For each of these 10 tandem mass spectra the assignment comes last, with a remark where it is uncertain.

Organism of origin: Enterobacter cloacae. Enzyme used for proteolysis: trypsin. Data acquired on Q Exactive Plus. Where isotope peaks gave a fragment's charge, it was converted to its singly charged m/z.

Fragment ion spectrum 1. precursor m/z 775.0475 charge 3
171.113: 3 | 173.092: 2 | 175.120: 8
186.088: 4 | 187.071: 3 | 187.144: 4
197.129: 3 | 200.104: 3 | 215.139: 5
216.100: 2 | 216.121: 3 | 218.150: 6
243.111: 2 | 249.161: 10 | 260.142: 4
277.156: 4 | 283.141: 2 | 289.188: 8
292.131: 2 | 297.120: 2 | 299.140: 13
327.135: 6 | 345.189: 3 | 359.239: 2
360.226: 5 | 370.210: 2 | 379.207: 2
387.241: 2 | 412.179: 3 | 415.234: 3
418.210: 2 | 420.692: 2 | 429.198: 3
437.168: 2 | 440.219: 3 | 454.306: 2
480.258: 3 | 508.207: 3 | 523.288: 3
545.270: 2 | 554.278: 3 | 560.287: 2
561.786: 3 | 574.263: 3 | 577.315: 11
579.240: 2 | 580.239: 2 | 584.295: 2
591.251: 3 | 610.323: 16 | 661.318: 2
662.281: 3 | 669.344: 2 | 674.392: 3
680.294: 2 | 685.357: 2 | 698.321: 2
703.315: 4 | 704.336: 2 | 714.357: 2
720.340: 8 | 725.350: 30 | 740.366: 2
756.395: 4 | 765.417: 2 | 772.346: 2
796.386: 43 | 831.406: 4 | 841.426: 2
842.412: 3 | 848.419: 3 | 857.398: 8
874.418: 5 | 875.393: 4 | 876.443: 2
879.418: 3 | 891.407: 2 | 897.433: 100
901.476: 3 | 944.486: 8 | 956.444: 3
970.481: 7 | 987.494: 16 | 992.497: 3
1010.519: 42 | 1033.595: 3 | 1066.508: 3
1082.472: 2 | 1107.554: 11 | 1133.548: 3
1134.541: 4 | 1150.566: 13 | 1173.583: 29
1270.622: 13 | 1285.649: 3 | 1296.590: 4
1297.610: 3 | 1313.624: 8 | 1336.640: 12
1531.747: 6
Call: MKEGQEK(+43.01)IYYITADSYAAAK
Reliability: probable
Modifications: carbamylation on K7
Calculated mass: 2322.1202 Da
Annotation: 218.150 is y2, 289.188 is y3, 360.226 is y4, 523.288 is y5, 610.323 is y6, 725.350 is y7, 796.386 is y8, 897.433 is y9, 1010.519 is y10, 1173.583 is y11, 1336.640 is y12, 260.142 is b2, 574.263 is b5, 703.315 is b6, 874.418 is b7, 987.494 is b8, 1150.566 is b9, 1313.624 is b10, 879.418 is y9-H2O, 440.219 is y9-H2O^2+, 992.497 is y10-H2O, 186.088 is b3-H2O^2+, 429.198 is b7-NH3^2+, 970.481 is b8-NH3, 1133.548 is b9-NH3, 1296.590 is b10-NH3, 848.419 is b14-H2O^2+, 173.092 is int(TA), 187.071 is int(EG), 187.144 is int(IT-CO), 197.129 is int(IT-H2O), 215.139 is int(IT), 249.161 is int(IY-CO), 277.156 is int(IY), 299.140 is int(YY-CO), 327.135 is int(YY), 437.168 is int(ADSY)

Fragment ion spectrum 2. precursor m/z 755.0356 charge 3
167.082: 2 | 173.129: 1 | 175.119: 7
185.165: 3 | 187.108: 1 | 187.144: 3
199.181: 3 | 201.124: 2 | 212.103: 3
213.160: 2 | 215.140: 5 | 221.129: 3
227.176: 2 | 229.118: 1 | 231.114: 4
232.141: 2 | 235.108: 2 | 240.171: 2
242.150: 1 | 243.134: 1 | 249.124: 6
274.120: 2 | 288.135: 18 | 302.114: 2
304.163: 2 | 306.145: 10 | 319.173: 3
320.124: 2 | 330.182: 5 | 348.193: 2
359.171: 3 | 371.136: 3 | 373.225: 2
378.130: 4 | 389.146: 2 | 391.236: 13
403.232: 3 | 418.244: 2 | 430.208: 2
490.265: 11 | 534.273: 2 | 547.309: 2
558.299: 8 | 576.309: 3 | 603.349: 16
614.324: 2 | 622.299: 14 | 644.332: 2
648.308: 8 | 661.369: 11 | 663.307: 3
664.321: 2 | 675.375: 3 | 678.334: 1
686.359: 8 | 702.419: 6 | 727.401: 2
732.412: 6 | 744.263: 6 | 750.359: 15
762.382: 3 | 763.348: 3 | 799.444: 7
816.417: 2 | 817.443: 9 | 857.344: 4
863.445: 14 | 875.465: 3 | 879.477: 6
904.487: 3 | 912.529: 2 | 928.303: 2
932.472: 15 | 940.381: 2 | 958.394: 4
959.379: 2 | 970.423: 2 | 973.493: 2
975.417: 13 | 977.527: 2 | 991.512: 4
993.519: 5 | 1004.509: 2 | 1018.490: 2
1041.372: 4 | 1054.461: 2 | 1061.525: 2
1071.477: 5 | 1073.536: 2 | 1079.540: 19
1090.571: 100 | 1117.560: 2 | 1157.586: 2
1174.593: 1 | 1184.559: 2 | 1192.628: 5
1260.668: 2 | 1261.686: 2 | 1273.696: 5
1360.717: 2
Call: LTPS(+27.99)NC(+57.02)QELLFDDVLSVER
Reliability: possible
Other contenders: LT(+27.99)PSNC(+57.02)QELLFDDVLSVER (unlikely); (+27.99)-LTPSNC(+57.02)QELLFDDVLSVER (unlikely)
The peaks do not settle the modification site.
Annotation for the first candidate: 175.119 is y1, 304.163 is y2, 403.232 is y3, 490.265 is y4, 603.349 is y5, 702.419 is y6, 817.443 is y7, 932.472 is y8, 1079.540 is y9, 1192.628 is y10, 215.140 is b2, 958.394 is b8, 1071.477 is b9, 1184.559 is b10, 1061.525 is y9-H2O, 940.381 is b8-H2O, 1054.461 is b9-NH3, 187.144 is a2, 378.130 is int(FDD), 744.263 is int(PS(+27.99)NC(+57.02)QE)

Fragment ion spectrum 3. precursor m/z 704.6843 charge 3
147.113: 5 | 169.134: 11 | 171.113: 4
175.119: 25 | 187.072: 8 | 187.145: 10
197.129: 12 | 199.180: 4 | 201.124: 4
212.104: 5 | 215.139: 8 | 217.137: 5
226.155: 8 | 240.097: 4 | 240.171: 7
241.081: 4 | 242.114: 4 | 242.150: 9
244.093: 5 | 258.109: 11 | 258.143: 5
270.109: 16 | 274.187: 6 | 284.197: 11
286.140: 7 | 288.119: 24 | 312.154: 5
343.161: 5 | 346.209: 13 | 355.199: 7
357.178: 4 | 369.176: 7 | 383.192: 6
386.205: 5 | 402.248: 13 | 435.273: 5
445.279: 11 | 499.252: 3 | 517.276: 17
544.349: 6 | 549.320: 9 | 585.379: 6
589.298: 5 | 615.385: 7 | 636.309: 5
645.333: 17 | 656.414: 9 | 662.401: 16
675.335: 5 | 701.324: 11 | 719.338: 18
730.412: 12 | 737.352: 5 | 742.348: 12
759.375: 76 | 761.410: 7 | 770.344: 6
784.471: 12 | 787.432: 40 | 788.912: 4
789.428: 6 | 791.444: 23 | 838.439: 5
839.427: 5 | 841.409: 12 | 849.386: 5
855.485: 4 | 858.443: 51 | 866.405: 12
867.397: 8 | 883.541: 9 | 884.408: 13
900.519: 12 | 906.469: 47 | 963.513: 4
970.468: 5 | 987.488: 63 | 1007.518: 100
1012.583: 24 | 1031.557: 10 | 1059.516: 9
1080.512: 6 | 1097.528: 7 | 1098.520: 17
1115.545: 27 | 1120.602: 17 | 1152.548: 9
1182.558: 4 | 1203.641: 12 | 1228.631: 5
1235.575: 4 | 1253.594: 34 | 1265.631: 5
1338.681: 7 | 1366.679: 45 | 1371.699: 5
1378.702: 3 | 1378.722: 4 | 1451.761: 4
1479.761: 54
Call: K(+43.01)VDYSTFLQEVNQDQVR
Reliability: likely
Other contenders: (+43.01)-KVDYSTFLQEVNQDQVR (unlikely)
The peaks do not settle the modification site.
Annotation for the first candidate: 175.119 is y1, 274.187 is y2, 402.248 is y3, 517.276 is y4, 645.333 is y5, 759.375 is y6, 858.443 is y7, 987.488 is y8, 1115.545 is y9, 1228.631 is y10, 386.205 is b3, 636.309 is b5, 737.352 is b6, 369.176 is b6^2+, 884.408 is b7, 499.252 is b8^2+, 742.348 is y6-NH3, 841.409 is y7-NH3, 970.468 is y8-NH3, 1097.528 is y9-H2O, 1098.520 is y9-NH3, 719.338 is b6-H2O, 866.405 is b7-H2O, 867.397 is b7-NH3, 343.161 is int(EVN), 357.178 is int(QEV)

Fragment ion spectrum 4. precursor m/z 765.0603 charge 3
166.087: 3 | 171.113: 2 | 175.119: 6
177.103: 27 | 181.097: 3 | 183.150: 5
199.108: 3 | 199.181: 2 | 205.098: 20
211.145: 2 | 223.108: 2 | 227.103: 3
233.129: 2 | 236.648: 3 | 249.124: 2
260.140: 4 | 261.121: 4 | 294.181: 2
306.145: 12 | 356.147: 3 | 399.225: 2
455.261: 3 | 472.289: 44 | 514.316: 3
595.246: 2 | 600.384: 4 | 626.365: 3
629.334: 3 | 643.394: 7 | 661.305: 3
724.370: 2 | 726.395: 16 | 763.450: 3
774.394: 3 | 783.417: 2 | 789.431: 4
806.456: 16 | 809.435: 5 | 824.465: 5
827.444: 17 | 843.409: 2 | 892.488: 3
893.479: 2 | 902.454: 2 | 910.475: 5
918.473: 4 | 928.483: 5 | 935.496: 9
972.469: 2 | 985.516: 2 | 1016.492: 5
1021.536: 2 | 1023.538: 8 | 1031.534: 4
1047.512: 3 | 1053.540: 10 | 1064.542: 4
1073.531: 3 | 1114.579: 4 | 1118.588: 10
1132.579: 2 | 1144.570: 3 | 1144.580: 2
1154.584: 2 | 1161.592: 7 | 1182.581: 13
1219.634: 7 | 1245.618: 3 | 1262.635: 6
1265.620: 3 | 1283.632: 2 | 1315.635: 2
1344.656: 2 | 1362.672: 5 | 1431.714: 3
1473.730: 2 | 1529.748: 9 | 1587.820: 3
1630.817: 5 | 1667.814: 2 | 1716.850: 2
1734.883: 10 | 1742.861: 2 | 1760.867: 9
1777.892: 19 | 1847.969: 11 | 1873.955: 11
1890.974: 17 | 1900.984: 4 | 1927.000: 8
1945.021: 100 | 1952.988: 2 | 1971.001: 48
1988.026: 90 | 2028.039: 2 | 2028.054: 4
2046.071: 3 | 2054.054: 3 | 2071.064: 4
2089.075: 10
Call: GFTPLFRPDTPEEYK(+43.01)PTVR
Reliability: probable
Modifications: carbamylation on K15
Calculated mass: 2292.1539 Da
Annotation: 175.119 is y1, 472.289 is y4, 236.648 is y4^2+, 643.394 is y5, 806.456 is y6, 935.496 is y7, 1064.542 is y8, 1161.592 is y9, 1262.635 is y10, 1630.817 is y13, 1777.892 is y14, 1890.974 is y15, 1988.026 is y16, 2089.075 is y17, 205.098 is b2, 306.145 is b3, 1031.534 is b9, 1132.579 is b10, 455.261 is y4-NH3, 626.365 is y5-NH3, 789.431 is y6-NH3, 918.473 is y7-NH3, 1047.512 is y8-NH3, 1144.570 is y9-NH3, 1245.618 is y10-NH3, 1760.867 is y14-NH3, 1873.955 is y15-NH3, 1971.001 is y16-NH3, 985.516 is y16-H2O^2+, 2071.064 is y17-H2O, 1114.579 is b10-H2O, 177.103 is a2, 171.113 is int(TP-CO), 181.097 is int(TP-H2O), 183.150 is int(PL-CO), 199.108 is int(TP), 211.145 is int(PL), 227.103 is int(PE), 249.124 is int(FT), 356.147 is int(PEE), 514.316 is int(PLFR), 726.395 is int(PLFRPD)

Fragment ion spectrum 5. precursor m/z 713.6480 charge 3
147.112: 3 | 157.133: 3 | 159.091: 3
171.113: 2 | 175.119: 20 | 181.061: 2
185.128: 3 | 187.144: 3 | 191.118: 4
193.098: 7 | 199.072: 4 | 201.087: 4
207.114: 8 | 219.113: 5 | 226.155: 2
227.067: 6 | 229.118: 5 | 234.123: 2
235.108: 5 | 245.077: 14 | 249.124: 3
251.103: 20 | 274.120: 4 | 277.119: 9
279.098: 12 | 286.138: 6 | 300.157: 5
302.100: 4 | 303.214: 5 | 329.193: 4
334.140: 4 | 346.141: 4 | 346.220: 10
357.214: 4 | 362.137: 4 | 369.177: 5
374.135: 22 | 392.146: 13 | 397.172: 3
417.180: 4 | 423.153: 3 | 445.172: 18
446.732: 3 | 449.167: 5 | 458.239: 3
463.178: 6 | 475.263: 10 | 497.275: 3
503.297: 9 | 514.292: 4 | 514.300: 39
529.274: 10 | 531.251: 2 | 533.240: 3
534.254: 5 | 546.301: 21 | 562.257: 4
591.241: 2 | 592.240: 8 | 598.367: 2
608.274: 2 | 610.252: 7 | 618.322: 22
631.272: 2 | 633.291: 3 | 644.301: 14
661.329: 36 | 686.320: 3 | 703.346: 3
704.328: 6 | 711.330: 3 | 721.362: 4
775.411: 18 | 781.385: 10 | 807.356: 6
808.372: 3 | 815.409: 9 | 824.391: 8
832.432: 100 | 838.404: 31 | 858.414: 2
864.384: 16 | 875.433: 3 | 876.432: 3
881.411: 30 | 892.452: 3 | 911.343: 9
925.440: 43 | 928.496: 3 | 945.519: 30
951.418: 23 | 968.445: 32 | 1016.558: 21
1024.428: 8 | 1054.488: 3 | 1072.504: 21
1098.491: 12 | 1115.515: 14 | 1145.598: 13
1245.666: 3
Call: EDFAFEDGLFSGYDAEK(+43.01)R
Reliability: probable
Modifications: carbamylation on K17
Calculated mass: 2137.9229 Da
Annotation: 175.119 is y1, 346.220 is y2, 475.263 is y3, 546.301 is y4, 661.329 is y5, 824.391 is y6, 881.411 is y7, 968.445 is y8, 1115.515 is y9, 245.077 is b2, 392.146 is b3, 610.252 is b5, 911.343 is b8, 1024.428 is b9, 329.193 is y2-NH3, 458.239 is y3-NH3, 529.274 is y4-NH3, 644.301 is y5-NH3, 864.384 is y7-NH3, 951.418 is y8-NH3, 1098.491 is y9-NH3, 227.067 is b2-H2O, 374.135 is b3-H2O, 445.172 is b4-H2O, 592.240 is b5-H2O, 286.138 is int(DGL), 302.100 is int(EDG), 334.140 is int(DFA), 423.153 is int(SGYD), 449.167 is int(FEDG)

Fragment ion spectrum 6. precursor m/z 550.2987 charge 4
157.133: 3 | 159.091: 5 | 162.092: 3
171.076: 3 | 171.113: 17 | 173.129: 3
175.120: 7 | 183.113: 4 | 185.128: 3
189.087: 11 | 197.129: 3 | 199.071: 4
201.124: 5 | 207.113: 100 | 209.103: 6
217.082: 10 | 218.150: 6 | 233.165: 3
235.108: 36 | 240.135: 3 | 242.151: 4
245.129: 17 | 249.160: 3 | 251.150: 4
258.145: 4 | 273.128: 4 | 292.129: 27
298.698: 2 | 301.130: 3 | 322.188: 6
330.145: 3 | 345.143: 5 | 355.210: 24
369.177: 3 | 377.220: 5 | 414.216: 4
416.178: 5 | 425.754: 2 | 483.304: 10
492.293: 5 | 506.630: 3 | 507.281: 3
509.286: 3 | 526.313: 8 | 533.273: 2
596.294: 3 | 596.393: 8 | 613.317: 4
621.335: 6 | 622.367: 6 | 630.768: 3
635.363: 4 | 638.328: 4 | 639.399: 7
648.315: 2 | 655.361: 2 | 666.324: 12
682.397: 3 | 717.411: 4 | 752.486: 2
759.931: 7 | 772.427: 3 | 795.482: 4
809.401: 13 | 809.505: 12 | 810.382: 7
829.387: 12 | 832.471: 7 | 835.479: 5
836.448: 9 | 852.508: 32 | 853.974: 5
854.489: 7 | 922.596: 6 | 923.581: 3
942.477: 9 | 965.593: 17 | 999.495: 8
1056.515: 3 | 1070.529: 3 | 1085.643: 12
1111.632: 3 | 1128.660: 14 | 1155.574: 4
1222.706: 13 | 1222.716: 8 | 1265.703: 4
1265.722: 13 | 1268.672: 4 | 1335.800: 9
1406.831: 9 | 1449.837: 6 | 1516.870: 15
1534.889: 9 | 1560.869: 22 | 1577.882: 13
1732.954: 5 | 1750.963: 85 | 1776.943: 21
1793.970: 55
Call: YAGLSEQALHYIGGVIK(+43.01)HAK
Reliability: probable
Modifications: carbamylation on K17
Calculated mass: 2197.1644 Da
Annotation: 218.150 is y2, 355.210 is y3, 526.313 is y4, 639.399 is y5, 795.482 is y7, 852.508 is y8, 965.593 is y9, 483.304 is y9^2+, 1128.660 is y10, 1265.703 is y11, 1449.837 is y13, 1577.882 is y14, 853.974 is y15^2+, 1793.970 is y16, 655.361 is y18^3+, 235.108 is b2, 292.129 is b3, 1070.529 is b10, 201.124 is y2-NH3, 509.286 is y4-NH3, 622.367 is y5-NH3, 835.479 is y8-NH3, 1111.632 is y10-NH3, 1560.869 is y14-NH3, 1776.943 is y16-NH3, 207.113 is a2, 157.133 is int(AL-CO), 171.113 is int(GL), 185.128 is int(AL), 189.087 is int(SE-CO), 199.071 is int(SE-H2O), 209.103 is int(HA), 217.082 is int(SE), 240.135 is int(GLS-H2O), 242.151 is int(AGL), 251.150 is int(LH), 258.145 is int(GLS), 301.130 is int(HY), 322.188 is int(ALH), 345.143 is int(SEQ), 414.216 is int(LHY), 416.178 is int(SEQA)

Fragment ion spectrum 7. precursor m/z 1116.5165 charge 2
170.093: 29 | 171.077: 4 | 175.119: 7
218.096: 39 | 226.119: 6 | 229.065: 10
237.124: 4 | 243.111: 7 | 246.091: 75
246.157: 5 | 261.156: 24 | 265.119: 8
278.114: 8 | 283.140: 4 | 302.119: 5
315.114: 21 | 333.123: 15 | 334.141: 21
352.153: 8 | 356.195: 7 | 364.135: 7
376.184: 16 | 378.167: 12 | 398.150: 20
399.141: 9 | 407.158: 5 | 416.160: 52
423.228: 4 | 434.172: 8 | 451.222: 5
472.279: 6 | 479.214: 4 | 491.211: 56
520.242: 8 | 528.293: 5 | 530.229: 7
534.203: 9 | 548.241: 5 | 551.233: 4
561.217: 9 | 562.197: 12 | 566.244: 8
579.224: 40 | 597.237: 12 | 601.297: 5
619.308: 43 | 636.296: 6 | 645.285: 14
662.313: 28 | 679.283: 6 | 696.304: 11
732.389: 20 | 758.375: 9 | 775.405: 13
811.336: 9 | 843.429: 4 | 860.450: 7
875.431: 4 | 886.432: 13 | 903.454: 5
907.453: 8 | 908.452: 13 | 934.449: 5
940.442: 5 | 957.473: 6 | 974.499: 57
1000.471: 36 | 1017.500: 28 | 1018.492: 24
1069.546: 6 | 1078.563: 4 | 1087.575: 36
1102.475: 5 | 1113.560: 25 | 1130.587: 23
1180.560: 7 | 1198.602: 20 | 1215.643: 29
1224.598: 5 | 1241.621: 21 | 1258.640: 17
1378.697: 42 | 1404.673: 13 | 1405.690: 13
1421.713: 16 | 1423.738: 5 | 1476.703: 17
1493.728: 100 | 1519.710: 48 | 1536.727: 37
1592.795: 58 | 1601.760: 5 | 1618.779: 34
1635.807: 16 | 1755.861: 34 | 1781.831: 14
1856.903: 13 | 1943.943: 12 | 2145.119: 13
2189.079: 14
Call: NMSTYVDYQINQLK(+43.01)DDNK
Reliability: probable
Modifications: carbamylation on K14
Calculated mass: 2231.0165 Da
Annotation: 261.156 is y2, 376.184 is y3, 491.211 is y4, 662.313 is y5, 775.405 is y6, 903.454 is y7, 1017.500 is y8, 1130.587 is y9, 1258.640 is y10, 1421.713 is y11, 1536.727 is y12, 1635.807 is y13, 246.091 is b2, 333.123 is b3, 434.172 is b4, 597.237 is b5, 696.304 is b6, 811.336 is b7, 645.285 is y5-NH3, 758.375 is y6-NH3, 886.432 is y7-NH3, 1000.471 is y8-NH3, 1113.560 is y9-NH3, 1241.621 is y10-NH3, 1404.673 is y11-NH3, 1519.710 is y12-NH3, 1618.779 is y13-NH3, 1781.831 is y14-NH3, 229.065 is b2-NH3, 315.114 is b3-H2O, 416.160 is b4-H2O, 579.224 is b5-H2O, 679.283 is b6-NH3, 218.096 is a2, 237.124 is int(TY-CO), 243.111 is int(NQ), 265.119 is int(TY), 334.141 is int(STY-H2O), 352.153 is int(STY), 356.195 is int(QIN), 378.167 is int(YVD), 407.158 is int(DYQ), 451.222 is int(STYV), 479.214 is int(TYVD), 520.242 is int(DYQI)

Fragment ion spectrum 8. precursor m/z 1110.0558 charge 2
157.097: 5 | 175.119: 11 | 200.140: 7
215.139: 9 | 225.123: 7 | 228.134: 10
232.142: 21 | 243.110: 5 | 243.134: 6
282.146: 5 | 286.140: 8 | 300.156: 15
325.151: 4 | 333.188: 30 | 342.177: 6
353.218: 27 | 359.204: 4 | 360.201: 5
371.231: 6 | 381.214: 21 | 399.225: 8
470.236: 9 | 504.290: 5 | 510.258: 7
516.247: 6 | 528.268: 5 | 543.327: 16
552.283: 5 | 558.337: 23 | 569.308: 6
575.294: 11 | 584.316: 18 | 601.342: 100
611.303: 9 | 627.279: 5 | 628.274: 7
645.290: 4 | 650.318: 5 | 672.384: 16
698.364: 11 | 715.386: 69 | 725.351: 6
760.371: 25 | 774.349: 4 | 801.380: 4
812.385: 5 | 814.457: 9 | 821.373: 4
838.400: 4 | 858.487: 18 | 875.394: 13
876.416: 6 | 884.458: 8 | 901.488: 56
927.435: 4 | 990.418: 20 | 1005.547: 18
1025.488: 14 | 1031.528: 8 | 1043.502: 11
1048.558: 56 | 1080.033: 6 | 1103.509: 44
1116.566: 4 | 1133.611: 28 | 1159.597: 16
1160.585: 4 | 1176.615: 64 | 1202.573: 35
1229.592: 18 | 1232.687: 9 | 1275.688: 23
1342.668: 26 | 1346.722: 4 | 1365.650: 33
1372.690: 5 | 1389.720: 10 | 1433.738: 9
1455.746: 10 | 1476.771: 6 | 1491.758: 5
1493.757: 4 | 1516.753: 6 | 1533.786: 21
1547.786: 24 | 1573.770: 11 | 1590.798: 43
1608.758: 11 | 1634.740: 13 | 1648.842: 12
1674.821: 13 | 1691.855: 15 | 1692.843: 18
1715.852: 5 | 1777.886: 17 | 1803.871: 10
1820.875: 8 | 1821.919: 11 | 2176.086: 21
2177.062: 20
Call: EIGVETGGSNVQFSVNPK(+43.01)TGR
Reliability: probable
Modifications: carbamylation on K18
Calculated mass: 2218.0978 Da
Annotation: 175.119 is y1, 232.142 is y2, 333.188 is y3, 504.290 is y4, 601.342 is y5, 715.386 is y6, 814.457 is y7, 901.488 is y8, 1048.558 is y9, 1176.615 is y10, 1275.688 is y11, 1389.720 is y12, 1476.771 is y13, 1533.786 is y14, 1590.798 is y15, 1691.855 is y16, 1820.875 is y17, 243.134 is b2, 300.156 is b3, 399.225 is b4, 528.268 is b5, 1043.502 is b11, 584.316 is y5-NH3, 698.364 is y6-NH3, 884.458 is y8-NH3, 1031.528 is y9-NH3, 1159.597 is y10-NH3, 1372.690 is y12-NH3, 1516.753 is y14-NH3, 1573.770 is y15-NH3, 1674.821 is y16-NH3, 1803.871 is y17-NH3, 225.123 is b2-H2O, 282.146 is b3-H2O, 381.214 is b4-H2O, 510.258 is b5-H2O, 611.303 is b6-H2O, 725.351 is b8-H2O, 812.385 is b9-H2O, 1025.488 is b11-H2O, 215.139 is a2, 371.231 is a4, 157.097 is int(GV), 200.140 is int(VQ-CO), 228.134 is int(VQ), 286.140 is int(GVE), 342.177 is int(NVQ)

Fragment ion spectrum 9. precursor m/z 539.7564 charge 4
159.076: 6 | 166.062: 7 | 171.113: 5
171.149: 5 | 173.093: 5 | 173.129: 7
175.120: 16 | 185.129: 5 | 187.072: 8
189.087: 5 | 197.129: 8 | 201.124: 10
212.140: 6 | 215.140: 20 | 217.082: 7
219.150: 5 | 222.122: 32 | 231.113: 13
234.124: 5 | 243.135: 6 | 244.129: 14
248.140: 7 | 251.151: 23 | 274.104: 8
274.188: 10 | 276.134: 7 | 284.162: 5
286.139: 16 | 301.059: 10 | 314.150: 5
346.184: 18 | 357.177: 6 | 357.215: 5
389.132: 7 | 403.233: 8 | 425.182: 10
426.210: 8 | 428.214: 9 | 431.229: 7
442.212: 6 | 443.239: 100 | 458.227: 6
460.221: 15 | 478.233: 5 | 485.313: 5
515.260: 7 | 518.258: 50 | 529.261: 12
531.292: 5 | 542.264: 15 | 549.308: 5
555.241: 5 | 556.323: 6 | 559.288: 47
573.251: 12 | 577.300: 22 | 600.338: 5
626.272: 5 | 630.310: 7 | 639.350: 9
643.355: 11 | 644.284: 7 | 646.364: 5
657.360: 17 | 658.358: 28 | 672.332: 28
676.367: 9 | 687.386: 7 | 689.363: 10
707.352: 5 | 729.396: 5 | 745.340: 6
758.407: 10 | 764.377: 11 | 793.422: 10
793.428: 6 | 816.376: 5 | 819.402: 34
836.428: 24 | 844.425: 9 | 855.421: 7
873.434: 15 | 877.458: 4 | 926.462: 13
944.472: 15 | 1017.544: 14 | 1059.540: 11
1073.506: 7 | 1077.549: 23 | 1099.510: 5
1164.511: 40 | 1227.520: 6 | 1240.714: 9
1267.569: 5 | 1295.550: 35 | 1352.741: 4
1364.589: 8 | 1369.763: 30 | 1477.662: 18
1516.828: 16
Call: IHGLADC(+57.02)MQGEM(+57.02)ISLPGNR
Reliability: unlikely
Other contenders: IHGLADC(+57.02)M(+57.02)QGEMISLPGNR (unlikely)
The peaks do not settle the modification site.
Annotation for the first candidate: 175.120 is y1, 346.184 is y3, 443.239 is y4, 222.122 is y4^2+, 556.323 is y5, 643.355 is y6, 251.151 is b2, 426.210 is y4-NH3

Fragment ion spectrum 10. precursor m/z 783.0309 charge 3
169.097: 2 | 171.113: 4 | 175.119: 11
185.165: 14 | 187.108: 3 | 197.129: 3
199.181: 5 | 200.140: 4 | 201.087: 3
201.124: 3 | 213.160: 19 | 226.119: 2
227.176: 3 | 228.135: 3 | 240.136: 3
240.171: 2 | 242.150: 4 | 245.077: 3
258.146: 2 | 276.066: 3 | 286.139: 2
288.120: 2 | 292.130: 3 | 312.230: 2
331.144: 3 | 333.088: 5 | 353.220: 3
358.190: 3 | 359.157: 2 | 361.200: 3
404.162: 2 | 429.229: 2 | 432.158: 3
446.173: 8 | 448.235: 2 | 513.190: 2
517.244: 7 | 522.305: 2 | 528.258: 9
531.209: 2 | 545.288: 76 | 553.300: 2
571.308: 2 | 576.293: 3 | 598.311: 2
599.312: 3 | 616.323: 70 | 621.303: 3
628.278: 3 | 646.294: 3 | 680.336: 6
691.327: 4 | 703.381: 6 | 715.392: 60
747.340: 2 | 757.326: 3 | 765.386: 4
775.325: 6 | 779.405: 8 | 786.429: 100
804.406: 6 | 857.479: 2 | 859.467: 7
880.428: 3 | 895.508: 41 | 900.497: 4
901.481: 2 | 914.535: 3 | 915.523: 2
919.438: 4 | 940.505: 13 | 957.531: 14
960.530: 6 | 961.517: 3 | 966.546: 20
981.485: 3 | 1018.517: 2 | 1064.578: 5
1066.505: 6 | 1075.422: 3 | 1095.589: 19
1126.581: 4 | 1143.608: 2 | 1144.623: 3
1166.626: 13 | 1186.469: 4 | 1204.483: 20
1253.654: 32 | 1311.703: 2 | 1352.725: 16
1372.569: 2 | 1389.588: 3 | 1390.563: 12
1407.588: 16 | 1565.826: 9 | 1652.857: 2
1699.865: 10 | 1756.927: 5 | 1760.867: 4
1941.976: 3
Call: HLSVENVPGSMEFDLDTNWR at M+1
Reliability: likely
Annotation: 175.119 is y1, 361.200 is y2, 576.293 is y4, 691.327 is y5, 804.406 is y6, 919.438 is y7, 1066.505 is y8, 680.336 is b6, 779.405 is b7